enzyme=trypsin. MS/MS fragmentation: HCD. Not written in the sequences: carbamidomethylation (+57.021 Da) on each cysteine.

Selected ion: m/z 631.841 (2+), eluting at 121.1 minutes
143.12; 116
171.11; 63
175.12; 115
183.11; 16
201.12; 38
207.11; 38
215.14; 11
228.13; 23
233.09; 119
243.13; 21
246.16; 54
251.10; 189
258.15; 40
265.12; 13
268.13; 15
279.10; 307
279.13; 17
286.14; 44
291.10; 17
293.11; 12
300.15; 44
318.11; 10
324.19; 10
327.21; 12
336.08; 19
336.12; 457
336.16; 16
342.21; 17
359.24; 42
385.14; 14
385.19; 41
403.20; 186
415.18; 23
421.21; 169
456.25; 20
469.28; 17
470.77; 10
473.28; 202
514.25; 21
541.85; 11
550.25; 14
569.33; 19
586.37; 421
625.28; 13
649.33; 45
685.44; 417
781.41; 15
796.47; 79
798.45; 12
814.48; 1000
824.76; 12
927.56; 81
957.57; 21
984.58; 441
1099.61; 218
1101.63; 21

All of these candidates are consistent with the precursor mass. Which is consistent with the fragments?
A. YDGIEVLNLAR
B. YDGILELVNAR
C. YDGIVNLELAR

Best fit: A
Matched b and y ions by option: 12 for A, 8 for B and 9 for C.

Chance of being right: 99%
Fragment annotation:
GI-CO internal 143.12
GI internal 171.11
y1+ 175.12
IE-CO internal 215.14
LN internal 228.13
IE internal 243.13
y2+ 246.16
a2+ 251.10
b2+ 279.10
DGI internal 286.14
GIE internal 300.15
b3-H2O+ 318.11
b3+ 336.12
y3-NH3+ 342.21
y3+ 359.24
DGIE internal 415.18
y4-NH3+ 456.25
y4+ 473.28
y5-NH3+ 569.33
y5+ 586.37
y6+ 685.44
y7-H2O+ 796.47
y7+ 814.48
y8+ 927.56
y9+ 984.58
y10+ 1099.61